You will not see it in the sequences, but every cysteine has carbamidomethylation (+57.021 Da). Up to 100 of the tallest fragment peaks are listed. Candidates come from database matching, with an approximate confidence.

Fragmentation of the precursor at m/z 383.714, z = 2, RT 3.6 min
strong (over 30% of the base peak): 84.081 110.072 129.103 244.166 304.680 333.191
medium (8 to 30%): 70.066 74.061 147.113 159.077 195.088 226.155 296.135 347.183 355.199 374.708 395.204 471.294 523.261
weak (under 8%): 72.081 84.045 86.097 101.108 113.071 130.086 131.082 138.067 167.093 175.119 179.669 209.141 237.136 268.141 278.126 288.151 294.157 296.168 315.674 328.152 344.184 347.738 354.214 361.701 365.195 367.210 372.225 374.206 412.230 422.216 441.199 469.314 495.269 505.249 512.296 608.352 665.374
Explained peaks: 147.113 y1 +K; 244.166 y2 +P; 372.225 y3 +Q; 471.294 y4 +V; 608.352 y5 +H; 304.680 y5 2+; 665.374 y6 +G; 333.191 y6 2+; 159.077 b2 +TG; 296.135 b3 +H; 395.204 b4 +V; 523.261 b5 +Q; 129.103 y1-H2O; 130.086 y1-NH3; 226.155 y2-H2O; 354.214 y3-H2O; 355.199 y3-NH3; 296.168 y5-NH3 2+; 278.126 b3-H2O; 505.249 b5-H2O; 74.061 a1; 131.082 a2; 268.141 a3; 367.210 a4; 495.269 a5; 374.708 precursor-H2O 2+; 167.093 int GH-CO; 195.088 int GH; 209.141 int HV-CO; 237.136 int HV; 294.157 int GHV; 365.195 int HVQ; 422.216 int GHVQ; 70.066 immonium P; 72.081 immonium V; 84.045 immonium Q-NH3; 84.081 immonium K-NH3; 101.108 immonium K; 110.072 immonium H
Candidate sequences:
1. TGHVQPK: 99%
Mods: none
Formula: C33H55N11O10
Matched intensity: 92%
Cleavages seen: 6 of 6
Residues whose order the peaks leave open: none

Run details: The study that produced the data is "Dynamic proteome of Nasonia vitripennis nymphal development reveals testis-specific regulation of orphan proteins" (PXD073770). Sample species: Nasonia vitripennis. Protease used: trypsin. MS used: Q Exactive HF.